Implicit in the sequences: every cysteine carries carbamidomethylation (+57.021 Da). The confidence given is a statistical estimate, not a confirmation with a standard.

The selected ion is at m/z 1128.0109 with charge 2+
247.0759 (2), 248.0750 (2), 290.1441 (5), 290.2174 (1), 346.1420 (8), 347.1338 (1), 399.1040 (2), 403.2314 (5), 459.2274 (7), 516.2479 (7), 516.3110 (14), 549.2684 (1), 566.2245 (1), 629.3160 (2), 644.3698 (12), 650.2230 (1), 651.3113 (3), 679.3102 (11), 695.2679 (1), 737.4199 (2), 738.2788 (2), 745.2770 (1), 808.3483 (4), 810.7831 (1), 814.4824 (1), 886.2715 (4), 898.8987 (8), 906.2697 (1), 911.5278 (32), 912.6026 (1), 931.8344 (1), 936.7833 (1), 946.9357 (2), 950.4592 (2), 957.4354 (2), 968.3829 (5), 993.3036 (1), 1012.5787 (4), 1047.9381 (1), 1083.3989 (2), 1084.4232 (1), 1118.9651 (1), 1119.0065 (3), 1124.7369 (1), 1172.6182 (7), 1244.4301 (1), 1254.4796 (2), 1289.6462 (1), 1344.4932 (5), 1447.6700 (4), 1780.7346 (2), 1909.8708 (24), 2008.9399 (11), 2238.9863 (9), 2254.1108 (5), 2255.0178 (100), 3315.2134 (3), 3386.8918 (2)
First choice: DMVIGYECDCTPGLQLIDR
Certainty: 99%
Other contenders: -
Mods: only the fixed ones
Molecular formula: C94H151N25O33S3
Calculated mass: 2254.0068 Da
Intensity explained: 82%
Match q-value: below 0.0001
Observed mass: 2254.007 Da
Residues whose order the peaks leave open: D1-M2, G13-L14, D18-R19
Peak labels:
- y2, 290.1441
- y3, 403.2314
- y4, 516.3110
- y5, 644.3698
- y7, 814.4824
- y8, 911.5278
- y9, 1012.5787
- y10, 1172.6182
- y12, 1447.6700
- y15 2+, 898.8987
- y16, 1909.8708
- y17, 2008.9399
- b2, 247.0759
- b3, 346.1420
- b4, 459.2274
- b5, 516.2479
- b6, 679.3102
- b7, 808.3483
- b8, 968.3829
- b9, 1083.3989
- b11, 1344.4932
- y16-NH3 2+, 946.9357
- a6, 651.3113
- precursor-H2O 2+, 1119.0065
- precursor, 2255.0178

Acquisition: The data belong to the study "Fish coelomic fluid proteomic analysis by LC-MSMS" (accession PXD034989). Digest: trypsin. Which instrument? timsTOF Pro.